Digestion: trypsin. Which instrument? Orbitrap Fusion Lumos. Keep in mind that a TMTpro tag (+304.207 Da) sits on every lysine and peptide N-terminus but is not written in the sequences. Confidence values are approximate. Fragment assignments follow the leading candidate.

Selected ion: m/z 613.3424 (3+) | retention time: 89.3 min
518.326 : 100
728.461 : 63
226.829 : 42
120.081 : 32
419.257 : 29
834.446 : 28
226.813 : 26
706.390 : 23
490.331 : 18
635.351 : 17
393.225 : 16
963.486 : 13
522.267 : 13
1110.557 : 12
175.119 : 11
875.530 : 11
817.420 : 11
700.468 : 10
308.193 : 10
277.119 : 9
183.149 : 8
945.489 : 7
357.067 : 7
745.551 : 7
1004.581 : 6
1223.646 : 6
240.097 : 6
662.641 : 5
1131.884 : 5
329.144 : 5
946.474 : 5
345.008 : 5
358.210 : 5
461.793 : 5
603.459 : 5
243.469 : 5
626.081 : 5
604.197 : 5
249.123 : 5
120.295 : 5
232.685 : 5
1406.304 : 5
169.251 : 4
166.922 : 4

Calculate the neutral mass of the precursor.
By the relation M = (m/z − 1.00728) × 3, M is 1837.005 Da.

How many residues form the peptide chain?
13 residues.

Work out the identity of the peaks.
y1 +R: 175.119
y3 +FA: 393.225
y4 +E: 522.267
y5 +L: 635.351
y6 +A: 706.390
y7 +Q: 834.446
y8 +E: 963.486
y9 +F: 1110.557
y10 +L: 1223.646
b1 +N: 419.257
b2 +V: 518.326
b4 +PL: 728.461
b5 +F: 875.530
b6 +E: 1004.581
y7-NH3: 817.420
a2: 490.331
a4: 700.468
internal FE-CO: 249.123
internal FE: 277.119
internal EQA: 329.144
internal PLF: 358.210
imm. F: 120.081

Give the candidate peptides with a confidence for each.
NVPLFEQALEFAR (prob. 99%)

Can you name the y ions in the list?
y1, y3, y4, y5, y6, y7, y8, y9 and y10.

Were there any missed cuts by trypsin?
No missed sites.

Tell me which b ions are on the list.
b1, b2, b4, b5 and b6.